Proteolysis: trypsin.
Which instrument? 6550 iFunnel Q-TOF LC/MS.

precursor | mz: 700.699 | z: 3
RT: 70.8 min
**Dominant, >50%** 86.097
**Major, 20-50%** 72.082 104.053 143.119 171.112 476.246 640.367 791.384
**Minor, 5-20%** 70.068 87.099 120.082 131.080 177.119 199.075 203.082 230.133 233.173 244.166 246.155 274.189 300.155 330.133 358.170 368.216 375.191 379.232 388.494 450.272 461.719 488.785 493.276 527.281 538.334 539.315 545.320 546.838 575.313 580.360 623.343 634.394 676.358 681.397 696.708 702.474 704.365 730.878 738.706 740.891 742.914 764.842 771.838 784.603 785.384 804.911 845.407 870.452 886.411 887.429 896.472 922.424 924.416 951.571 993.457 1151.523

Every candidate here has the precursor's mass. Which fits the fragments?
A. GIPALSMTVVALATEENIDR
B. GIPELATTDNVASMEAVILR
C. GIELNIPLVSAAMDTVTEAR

C, GIELNIPLVSAAMDTVTEAR. The b and y ions that match come to 2 for A, 1 for B and 14 for C.

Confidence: firm
What each peak is:
86.097  imm(L/I)
640.367  b6
72.082  imm(V)
171.112  b2
791.384  y7
143.119  a2
104.053  imm(M)
476.246  y4
623.343  b6-NH3
300.155  b3
993.457  y9
730.878  y14^2
922.424  y8
575.313  y5
358.170  y3-NH3
527.281  b5
246.155  y2
461.719  y8^2
1151.523  y11
539.315  int(PLVSAA)
676.358  y6